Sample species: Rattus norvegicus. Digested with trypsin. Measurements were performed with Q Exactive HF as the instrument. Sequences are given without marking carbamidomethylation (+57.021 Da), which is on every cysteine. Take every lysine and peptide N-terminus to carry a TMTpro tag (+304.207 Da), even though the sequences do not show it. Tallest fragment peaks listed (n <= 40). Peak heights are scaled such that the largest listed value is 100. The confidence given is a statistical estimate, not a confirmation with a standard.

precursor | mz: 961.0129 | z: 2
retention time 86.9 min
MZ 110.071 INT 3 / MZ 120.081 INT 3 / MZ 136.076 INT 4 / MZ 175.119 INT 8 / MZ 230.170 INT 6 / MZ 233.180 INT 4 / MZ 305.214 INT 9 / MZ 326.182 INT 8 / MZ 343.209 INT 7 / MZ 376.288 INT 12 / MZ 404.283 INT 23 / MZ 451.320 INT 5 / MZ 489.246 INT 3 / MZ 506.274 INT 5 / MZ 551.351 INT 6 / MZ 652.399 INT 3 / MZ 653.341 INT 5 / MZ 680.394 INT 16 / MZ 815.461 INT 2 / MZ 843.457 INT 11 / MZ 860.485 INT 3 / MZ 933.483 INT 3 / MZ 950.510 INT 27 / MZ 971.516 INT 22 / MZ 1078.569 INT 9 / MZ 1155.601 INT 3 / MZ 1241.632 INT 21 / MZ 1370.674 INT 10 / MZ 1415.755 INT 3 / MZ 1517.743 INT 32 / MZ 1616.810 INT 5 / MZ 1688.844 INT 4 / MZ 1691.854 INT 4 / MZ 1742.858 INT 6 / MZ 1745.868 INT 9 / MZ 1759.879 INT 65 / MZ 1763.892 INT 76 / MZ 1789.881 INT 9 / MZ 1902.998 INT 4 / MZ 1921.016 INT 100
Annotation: 175.119 -> y1 +R | 343.209 -> y3 +PA | 506.274 -> y4 +Y | 653.341 -> y5 +F | 950.510 -> y8 +PSI | 1078.569 -> y9 +Q | 1241.632 -> y10 +Y | 1370.674 -> y11 +E | 1517.743 -> y12 +F | 404.283 -> b1 +V | 551.351 -> b2 +F | 680.394 -> b3 +E | 843.457 -> b4 +Y | 971.516 -> b5 +Q | 1155.601 -> b7 +PS | 1415.755 -> b9 +IF | 326.182 -> y3-NH3 | 489.246 -> y4-NH3 | 933.483 -> y8-NH3 | 376.288 -> a1 | 652.399 -> a3 | 815.461 -> a4 | 1921.016 -> parent | 120.081 -> immonium F | 136.076 -> immonium Y | 305.214 -> intact tag
Peptide: VFEYQPSIFYPAR
Assignment confidence: 99%
Alternatives: none
Mods: only the fixed ones | Mass error: +0.3 ppm | Backbone bonds with an ion: 10 of 12 | Measured neutral mass: 1920.011 Da | Order taken from the database: P6-S7, P11-A12